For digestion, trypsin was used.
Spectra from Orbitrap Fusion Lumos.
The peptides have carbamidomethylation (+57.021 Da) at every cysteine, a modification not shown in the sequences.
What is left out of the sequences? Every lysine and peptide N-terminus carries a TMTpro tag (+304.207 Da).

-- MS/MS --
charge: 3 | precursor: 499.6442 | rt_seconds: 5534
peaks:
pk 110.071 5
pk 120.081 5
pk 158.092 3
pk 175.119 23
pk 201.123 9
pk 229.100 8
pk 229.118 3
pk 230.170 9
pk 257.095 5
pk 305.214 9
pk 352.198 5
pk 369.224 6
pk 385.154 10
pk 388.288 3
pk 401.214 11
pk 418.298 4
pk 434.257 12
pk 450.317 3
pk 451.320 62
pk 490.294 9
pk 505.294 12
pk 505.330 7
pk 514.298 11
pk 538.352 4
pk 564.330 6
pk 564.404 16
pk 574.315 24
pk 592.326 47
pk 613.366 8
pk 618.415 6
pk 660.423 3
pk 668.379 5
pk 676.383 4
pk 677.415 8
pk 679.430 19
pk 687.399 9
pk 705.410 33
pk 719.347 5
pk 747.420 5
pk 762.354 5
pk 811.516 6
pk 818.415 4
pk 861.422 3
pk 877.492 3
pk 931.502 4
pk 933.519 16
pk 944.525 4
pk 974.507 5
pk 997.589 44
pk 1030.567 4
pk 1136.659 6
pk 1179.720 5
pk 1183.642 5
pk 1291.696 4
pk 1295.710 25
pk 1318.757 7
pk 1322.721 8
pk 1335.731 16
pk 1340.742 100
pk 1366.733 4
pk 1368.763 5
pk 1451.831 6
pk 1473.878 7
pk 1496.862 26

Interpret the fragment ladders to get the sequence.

A neutral mass of 1495.911 Da follows from the precursor at m/z 499.6442 with charge 3+.

The y ions, taken from the C-terminus, build up from water plus a proton (19.018):
y1 451.320: +432.302 = K(+304.21)
y2 564.404: +113.084 = L/I
y3 679.430: +115.026 = D
Mass difference, last y ion to MH+: 817.49 = residues not identified by this step

b series read N-terminus first; origin at a proton (1.007):
b1 434.257: +433.250 = E with the terminal +304.21
b2 505.294: +71.037 = A
b3 592.326: +87.032 = S
b4 705.410: +113.084 = L/I
b6 933.519: +228.109 = a gap that may be D + L/I, or E + V, or M + P (this step gives no order)
Taking water and the last b ion from MH+ leaves 545.39 = a gap that may be K(+304.21) + L/I (this step gives no order)

Across the two ladders, b 705.410 to the complement of y 679.430: 113.09 = L/I

The spectrum matches EASLLDIK, whose calculated mass is 1495.911 Da. Telling L from I takes more than these masses.

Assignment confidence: 0.99
Fragment matches: 305.214 cleaved tag, 434.257 b1, 451.320 y1, 505.294 b2, 564.330 a3, 564.404 y2, 574.315 b3-H2O, 592.326 b3, 677.415 a4, 679.430 y3, 687.399 b4-H2O, 705.410 b4, 933.519 b6